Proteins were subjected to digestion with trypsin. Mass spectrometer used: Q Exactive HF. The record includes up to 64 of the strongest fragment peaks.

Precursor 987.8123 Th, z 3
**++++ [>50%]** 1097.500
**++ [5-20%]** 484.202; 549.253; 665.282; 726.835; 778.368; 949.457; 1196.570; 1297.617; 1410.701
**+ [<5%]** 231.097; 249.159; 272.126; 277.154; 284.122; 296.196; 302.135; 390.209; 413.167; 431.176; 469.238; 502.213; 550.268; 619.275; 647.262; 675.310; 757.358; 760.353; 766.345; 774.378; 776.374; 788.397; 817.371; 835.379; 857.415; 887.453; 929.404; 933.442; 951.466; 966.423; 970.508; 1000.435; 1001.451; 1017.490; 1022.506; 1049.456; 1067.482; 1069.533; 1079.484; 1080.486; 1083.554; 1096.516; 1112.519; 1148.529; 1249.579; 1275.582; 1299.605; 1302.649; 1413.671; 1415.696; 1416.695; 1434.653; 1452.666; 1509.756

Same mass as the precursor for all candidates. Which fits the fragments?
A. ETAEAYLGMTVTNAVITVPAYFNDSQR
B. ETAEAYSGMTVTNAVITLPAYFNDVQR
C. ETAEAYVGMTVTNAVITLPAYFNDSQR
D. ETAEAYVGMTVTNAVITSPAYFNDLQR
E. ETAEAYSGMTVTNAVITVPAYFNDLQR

The peptide is ETAEAYLGMTVTNAVITVPAYFNDSQR (A).

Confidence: high
Peaks accounted for:
  390.21 y3
  619.28 y5
  766.35 y6
  929.40 y7
  1097.50 y9
  549.25 y9²⁺
  1196.57 y10
  1297.62 y11
  1410.70 y12
  1509.76 y13
  1416.70 y26²⁺
  231.10 b2
  302.14 b3
  431.18 b4
  502.21 b5
  665.28 b6
  778.37 b7
  835.38 b8
  966.42 b9
  1067.48 b10
  1452.67 b14
  1079.48 y9-H2O
  284.12 b3-H2O
  413.17 b4-H2O
  484.20 b5-H2O
  647.26 b6-H2O
  760.35 b7-H2O
  817.37 b8-H2O
  1049.46 b10-H2O
  1148.53 b11-H2O
  1249.58 b12-H2O
  1434.65 b14-H2O
  249.16 YL-CO internal
  272.13 AEA internal
  277.15 YL internal